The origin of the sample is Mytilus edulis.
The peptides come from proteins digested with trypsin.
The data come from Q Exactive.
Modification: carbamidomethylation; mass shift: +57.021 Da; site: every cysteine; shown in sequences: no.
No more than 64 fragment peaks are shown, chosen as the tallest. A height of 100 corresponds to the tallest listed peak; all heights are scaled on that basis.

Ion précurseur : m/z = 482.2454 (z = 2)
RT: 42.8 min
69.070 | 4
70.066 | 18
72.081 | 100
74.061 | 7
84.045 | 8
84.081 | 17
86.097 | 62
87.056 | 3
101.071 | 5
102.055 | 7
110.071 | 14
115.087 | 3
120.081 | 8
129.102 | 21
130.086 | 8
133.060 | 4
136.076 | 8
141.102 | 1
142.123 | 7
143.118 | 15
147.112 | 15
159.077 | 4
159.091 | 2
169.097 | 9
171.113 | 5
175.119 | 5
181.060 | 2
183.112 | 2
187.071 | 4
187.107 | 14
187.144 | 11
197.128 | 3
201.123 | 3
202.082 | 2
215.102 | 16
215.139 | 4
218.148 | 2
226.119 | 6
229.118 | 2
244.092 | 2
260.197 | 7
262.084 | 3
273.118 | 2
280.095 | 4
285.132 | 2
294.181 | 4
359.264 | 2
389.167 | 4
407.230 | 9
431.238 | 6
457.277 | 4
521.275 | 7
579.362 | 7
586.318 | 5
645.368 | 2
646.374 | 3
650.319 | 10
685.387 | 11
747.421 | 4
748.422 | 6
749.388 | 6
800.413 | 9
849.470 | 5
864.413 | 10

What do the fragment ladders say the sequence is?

The precursor at m/z 482.2454 with charge 2+ has a neutral mass of 962.476 Da.

Take water plus a proton (19.018) as the start and read the y series from the C-terminus:
y1 147.112: +128.094 = K
y2 260.197: +113.085 = L/I
y3 407.230: +147.033 = M(+15.99)
y4 521.275: +114.045 = N
y5 650.319: +129.044 = E
y6 749.388: +99.069 = V
y7 864.413: +115.025 = D
Step from the last y ion to MH+: 99.07 = V

The spectrum matches VDVENM[Oxidation]IK, whose calculated mass is 962.474 Da. The steps do not tell L from I, so the letters chosen there are not shown by the ladders.

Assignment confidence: 0.99
Explained peaks:
mz,ion
72.08,V immonium
84.05,E-18 immonium
84.08,K-17 immonium
86.10,L/I immonium
87.06,N immonium
102.06,E immonium
129.10,y1-18
130.09,y1-17
147.11,y1
187.11,a2
201.12,VE-28 internal
215.10,b2
229.12,VE internal
244.09,EN internal
260.20,y2
262.08,NM[Oxidation] internal
407.23,y3
457.28,y4-64
521.28,y4
586.32,y5-64
650.32,y5
685.39,y6-64
749.39,y6
800.41,y7-64
864.41,y7